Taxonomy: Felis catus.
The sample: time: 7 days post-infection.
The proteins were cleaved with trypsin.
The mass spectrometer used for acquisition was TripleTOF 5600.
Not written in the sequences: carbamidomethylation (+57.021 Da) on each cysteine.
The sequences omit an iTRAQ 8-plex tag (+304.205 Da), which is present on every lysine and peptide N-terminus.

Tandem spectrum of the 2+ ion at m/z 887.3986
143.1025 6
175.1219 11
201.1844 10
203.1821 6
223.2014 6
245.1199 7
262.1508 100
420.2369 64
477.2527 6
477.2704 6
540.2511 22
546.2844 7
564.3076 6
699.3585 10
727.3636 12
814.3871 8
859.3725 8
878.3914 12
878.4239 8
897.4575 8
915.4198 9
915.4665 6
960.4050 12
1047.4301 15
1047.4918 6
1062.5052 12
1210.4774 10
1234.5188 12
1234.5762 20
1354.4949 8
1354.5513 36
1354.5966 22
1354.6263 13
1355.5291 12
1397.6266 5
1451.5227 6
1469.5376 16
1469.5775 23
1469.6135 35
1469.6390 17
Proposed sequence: DGSYSTFGDYDSR 99%
Molecular formula: C69[13C]7H108N19[15N]O29; Error: +1.7 ppm; Matched intensity: 62%; Bond coverage: 11 of 12; Protein match: Pregnancy zone protein-like (PZP, A0ABI7YCX2); Position in protein: 1029-1041; Stretches of unproven order: G8-D9
Ions assigned:
143.1025 6 unassigned
175.1219 11 y1
201.1844 10 unassigned
203.1821 6 unassigned
223.2014 6 unassigned
245.1199 7 y2-17
262.1508 100 y2
420.2369 64 b1
477.2527 6 b2
477.2704 6 unassigned
540.2511 22 y4
546.2844 7 b3-18
564.3076 6 unassigned
699.3585 10 a4
727.3636 12 b4
814.3871 8 b5
859.3725 8 y7
878.3914 12 precursor-18(2+)
878.4239 8 unassigned
897.4575 8 unassigned
915.4198 9 b6
915.4665 6 unassigned
960.4050 12 y8
1047.4301 15 y9
1047.4918 6 unassigned
1062.5052 12 b7
1210.4774 10 y10
1234.5188 12 unassigned
1234.5762 20 b9
1354.4949 8 unassigned
1354.5513 36 y12
1354.5966 22 unassigned
1354.6263 13 unassigned
1355.5291 12 unassigned
1397.6266 5 b10
1451.5227 6 unassigned
1469.5376 16 unassigned
1469.5775 23 unassigned
1469.6135 35 unassigned
1469.6390 17 unassigned